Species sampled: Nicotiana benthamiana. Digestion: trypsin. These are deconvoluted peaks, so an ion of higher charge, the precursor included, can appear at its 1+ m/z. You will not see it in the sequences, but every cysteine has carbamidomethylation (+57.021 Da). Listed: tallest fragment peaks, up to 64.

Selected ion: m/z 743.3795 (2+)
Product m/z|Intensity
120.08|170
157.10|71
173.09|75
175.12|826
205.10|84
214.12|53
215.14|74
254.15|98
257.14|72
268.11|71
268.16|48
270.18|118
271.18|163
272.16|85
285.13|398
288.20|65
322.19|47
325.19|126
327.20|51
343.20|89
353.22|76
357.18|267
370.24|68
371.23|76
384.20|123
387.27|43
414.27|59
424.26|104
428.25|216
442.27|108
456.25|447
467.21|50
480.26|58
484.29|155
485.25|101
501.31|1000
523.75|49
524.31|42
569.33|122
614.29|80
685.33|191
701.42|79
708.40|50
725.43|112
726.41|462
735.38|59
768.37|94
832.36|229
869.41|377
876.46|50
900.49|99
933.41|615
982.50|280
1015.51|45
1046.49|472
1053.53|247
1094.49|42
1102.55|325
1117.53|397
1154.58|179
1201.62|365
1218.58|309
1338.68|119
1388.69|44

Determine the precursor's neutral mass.
1484.744 Da, from (m/z − 1.00728) × 2.

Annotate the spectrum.
120.08 (Imm-F), 175.12 (y1), 257.14 (a2), 271.18 (y2-NH3), 285.13 (b2), 288.20 (y2), 384.20 (b3), 900.49 (y7), 1102.55 (y9), 1201.62 (y10), 1338.68 (y11)

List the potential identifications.
1) FHVSDSPWEILR, confident, 99%

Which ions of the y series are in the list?
y1, y2, y7, y9, y10 and y11.

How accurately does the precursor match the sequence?
Theory gives m/z 743.3779; the error is then +2.2 ppm.

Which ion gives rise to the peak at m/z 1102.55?
Ion y9 is the peak at m/z 1102.55: the last 9 residues (SDSPWEILR), charge 1+.

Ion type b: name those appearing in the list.
b2 and b3.